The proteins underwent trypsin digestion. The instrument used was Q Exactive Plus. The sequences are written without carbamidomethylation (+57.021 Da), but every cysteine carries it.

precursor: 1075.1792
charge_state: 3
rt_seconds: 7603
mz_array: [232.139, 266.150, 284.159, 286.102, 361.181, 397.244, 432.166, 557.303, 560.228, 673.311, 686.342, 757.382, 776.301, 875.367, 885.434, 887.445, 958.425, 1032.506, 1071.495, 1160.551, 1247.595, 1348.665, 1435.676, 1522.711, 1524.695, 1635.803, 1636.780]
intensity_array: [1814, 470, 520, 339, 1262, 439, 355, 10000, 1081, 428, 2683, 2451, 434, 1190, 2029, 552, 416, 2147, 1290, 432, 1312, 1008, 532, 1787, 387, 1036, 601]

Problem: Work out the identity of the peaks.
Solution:
mz,ion
232.139,y_2
361.181,y_3
557.303,y_5
686.342,y_6
757.382,y_7
885.434,y_8
1032.506,y_9
1160.551,y_10
1247.595,y_11
1435.676,y_13
1522.711,y_14
1635.803,y_15
432.166,b_4
560.228,b_5
776.301,b_7
875.367,b_8
286.102,b_3-H2O
1071.495,b_10-H2O
266.150,int(PSV-H2O)
284.159,int(PSV)
397.244,int(PSVL)

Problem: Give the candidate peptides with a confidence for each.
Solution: SDTQQSEVTLSEPSVLSSTSQFQAEPVEGR
Estimated confidence: 0.99

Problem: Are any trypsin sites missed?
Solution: No.